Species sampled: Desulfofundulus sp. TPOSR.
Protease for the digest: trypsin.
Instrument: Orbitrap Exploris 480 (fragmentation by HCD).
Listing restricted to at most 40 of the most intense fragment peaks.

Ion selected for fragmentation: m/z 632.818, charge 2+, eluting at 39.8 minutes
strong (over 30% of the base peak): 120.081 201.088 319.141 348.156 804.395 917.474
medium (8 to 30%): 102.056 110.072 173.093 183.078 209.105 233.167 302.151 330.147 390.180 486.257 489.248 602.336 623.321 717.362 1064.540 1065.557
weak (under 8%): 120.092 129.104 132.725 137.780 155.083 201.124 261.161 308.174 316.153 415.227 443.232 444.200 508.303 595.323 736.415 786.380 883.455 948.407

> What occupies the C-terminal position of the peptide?
Tyrosine [Y].

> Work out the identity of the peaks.
102.056: a1; 110.072: immonium H; 120.081: immonium F; 173.093: a2; 183.078: b2-H2O; 201.088: b2; 201.124: int LS; 209.105: int AH; 233.167: int FL-CO; 261.161: int FL; 308.174: int VAH; 316.153: int LSD; 319.141: y2; 330.147: b3-H2O; 348.156: b3; 390.180: y3; 443.232: b4-H2O; 489.248: y4; 602.336: y5; 717.362: y6; 786.380: y7-H2O; 804.395: y7; 917.474: y8; 1064.540: y9; 1065.557: b10-H2O

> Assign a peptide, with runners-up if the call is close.
EAFLSDIVAHY
Confidence: 99%
Could also be: none in contention

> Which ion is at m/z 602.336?
At m/z 602.336 the ion is y5, which denotes the last 5 residues (IVAHY), charge 1+.

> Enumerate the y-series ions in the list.
y2, y3, y4, y5, y6, y7, y8 and y9.